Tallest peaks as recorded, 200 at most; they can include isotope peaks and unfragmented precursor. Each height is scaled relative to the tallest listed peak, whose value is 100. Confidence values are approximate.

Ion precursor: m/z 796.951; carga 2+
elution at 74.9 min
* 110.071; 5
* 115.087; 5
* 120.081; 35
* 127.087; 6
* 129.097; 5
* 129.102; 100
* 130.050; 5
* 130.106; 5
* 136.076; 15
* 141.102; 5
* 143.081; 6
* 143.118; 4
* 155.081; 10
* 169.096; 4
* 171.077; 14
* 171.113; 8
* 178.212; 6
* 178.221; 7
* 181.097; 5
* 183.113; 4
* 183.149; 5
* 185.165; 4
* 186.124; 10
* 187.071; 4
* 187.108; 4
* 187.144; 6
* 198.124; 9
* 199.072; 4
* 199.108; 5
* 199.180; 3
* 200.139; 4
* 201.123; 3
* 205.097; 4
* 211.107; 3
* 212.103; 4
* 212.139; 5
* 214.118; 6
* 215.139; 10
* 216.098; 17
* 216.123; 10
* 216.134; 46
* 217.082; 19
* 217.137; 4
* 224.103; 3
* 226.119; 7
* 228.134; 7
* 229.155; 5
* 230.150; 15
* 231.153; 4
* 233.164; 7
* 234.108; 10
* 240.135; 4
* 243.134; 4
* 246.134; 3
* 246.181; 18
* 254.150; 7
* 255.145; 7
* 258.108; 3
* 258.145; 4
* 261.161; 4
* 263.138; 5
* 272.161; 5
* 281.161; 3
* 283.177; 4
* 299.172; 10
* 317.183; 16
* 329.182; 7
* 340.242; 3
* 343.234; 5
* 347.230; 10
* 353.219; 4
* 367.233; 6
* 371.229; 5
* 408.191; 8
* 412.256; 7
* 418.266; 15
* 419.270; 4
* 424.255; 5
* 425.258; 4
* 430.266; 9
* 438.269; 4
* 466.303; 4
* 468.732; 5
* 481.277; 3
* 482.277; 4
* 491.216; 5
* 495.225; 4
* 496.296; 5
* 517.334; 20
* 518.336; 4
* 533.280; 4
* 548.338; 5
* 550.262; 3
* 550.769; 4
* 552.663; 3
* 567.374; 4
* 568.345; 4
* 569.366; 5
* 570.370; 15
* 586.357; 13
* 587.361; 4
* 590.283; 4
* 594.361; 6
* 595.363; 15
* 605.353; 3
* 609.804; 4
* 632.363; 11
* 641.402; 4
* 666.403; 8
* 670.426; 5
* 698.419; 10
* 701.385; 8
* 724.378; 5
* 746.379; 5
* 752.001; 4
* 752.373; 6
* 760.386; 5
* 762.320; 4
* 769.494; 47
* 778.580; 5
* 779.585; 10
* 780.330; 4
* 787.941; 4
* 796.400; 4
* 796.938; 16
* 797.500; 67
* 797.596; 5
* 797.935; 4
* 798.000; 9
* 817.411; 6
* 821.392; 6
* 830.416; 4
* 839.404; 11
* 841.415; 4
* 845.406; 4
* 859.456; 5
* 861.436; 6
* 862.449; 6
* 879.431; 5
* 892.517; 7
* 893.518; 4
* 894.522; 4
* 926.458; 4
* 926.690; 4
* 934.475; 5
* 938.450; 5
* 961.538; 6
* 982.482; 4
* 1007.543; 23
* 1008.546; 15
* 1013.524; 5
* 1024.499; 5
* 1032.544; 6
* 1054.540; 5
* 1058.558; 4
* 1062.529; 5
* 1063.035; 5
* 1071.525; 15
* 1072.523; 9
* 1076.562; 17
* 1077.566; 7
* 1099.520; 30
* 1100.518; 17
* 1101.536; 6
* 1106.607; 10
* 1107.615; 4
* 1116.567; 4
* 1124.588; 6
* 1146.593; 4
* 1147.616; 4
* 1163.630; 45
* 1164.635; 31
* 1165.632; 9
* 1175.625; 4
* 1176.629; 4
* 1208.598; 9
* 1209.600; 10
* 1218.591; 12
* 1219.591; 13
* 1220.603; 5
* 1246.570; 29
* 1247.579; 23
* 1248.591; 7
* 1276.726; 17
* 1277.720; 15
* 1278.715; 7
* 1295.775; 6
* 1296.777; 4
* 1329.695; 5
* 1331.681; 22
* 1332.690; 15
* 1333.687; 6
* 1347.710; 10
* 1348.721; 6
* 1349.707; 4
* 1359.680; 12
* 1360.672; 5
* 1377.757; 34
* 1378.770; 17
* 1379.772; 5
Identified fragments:
- 120.081: imm(F)
- 198.124: b2-H2O
- 199.108: b2-NH3
- 216.134: b2
- 217.137: b2 13C
- 229.155: y2-NH3
- 246.181: y2
- 254.150: int TLG-H2O
- 272.161: int TLG
- 299.172: b3-H2O
- 317.183: b3
- 343.234: int KTL
- 347.230: y3
- 371.229: int TLGV
- 412.256: b4-H2O
- 418.266: y4
- 419.270: y4 13C
- 430.266: b4
- 481.277: b9^2
- 491.216: int DFID
- 517.334: y5
- 518.336: y5 13C
- 568.345: b6-H2O
- 586.357: b6
- 587.361: b6 13C
- 632.363: y6
- 701.385: b7
- 787.941: precursor-H2O^2
- 892.517: y8
- 893.518: y8 13C
- 894.522: y8 13C2
- 961.538: b9
- 1007.543: y9
- 1008.546: y9 13C
- 1058.558: b10-H2O
- 1076.562: b10
- 1077.566: b10 13C
- 1106.607: y10
- 1107.615: y10 13C
- 1146.593: y11-NH3
- 1163.630: y11
- 1164.635: y11 13C
- 1165.632: y11 13C2
- 1175.625: b11
- 1176.629: b11 13C
- 1276.726: y12
- 1277.720: y12 13C
- 1278.715: y12 13C2
- 1329.695: b13-H2O
- 1347.710: b13
- 1348.721: b13 13C
- 1377.757: y13
- 1378.770: y13 13C
- 1379.772: y13 13C2
Proposed peptide: SKTLGVDFIDVATKV - confident
Modified residues: none
Formula: C72H121N17O23
Backbone bonds with an ion: 11 of 14
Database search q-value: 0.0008
Observed mass: 1591.887 Da

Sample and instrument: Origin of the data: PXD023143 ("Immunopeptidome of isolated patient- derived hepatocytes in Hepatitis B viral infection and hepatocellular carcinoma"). Taxon: Homo sapiens. No protease digestion was performed before the peptides were measured. For these measurements the instrument was Orbitrap Fusion Lumos and fragmentation was done by HCD.